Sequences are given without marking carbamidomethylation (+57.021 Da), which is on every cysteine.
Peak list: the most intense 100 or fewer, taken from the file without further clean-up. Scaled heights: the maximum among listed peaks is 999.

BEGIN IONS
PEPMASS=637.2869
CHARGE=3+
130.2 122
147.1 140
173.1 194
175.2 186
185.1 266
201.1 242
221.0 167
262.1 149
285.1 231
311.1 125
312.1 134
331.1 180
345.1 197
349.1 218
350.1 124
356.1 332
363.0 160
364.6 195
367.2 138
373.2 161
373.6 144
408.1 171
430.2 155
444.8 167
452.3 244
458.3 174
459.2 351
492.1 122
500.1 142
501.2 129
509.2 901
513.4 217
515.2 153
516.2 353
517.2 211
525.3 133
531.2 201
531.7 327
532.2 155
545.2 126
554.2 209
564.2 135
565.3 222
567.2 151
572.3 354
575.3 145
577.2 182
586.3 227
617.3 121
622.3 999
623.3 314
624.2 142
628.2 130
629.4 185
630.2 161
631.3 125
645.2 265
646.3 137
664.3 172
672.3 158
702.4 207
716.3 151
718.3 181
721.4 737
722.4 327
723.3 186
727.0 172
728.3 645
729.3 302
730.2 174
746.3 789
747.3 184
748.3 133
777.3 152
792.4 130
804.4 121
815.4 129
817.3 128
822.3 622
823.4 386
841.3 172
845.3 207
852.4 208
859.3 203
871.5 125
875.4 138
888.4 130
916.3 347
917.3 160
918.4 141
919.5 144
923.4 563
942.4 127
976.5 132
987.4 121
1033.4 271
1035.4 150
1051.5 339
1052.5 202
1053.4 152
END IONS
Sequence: M[Oxidation]HACETIGATTVICSDK
Reliability: almost certain
Chemical formula: C76H128N22O29S3; Calculated mass: 1908.8380 Da; Mass error: +0.5 ppm; Protein: Calcium-translocating P-type ATPase, PMCA-type (Tery_4809, Q10VG7); Observed mass: 1908.839 Da; Residues whose order the peaks leave open: M1-H2
Peak annotations:
147.1 y1
262.1 y2
285.1 b2
331.1 y3-H2O
349.1 y3
356.1 b3
373.6 b6++
430.2 b7++
459.2 b8++
492.1 y4-NH3
509.2 y4
516.2 b4
622.3 y5
623.3 y5 13C
645.2 b5
646.3 b5 13C
718.3 a6
721.4 y6
722.4 y6 13C
746.3 b6
747.3 b6 13C
822.3 y7
823.4 y7 13C
841.3 b7-H2O
859.3 b7
916.3 b8
917.3 b8 13C
923.4 y8
987.4 b9
1051.5 y10
1052.5 y10 13C

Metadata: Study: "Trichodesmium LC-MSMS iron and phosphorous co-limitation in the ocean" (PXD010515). The sample comes from Trichodesmium erythraeum IMS101. Conditions of this sample: strain: IMS101. Digestion: trypsin. Data were collected on Orbitrap Fusion. Low-resolution MS/MS; allow 0.5 m/z on fragment masses.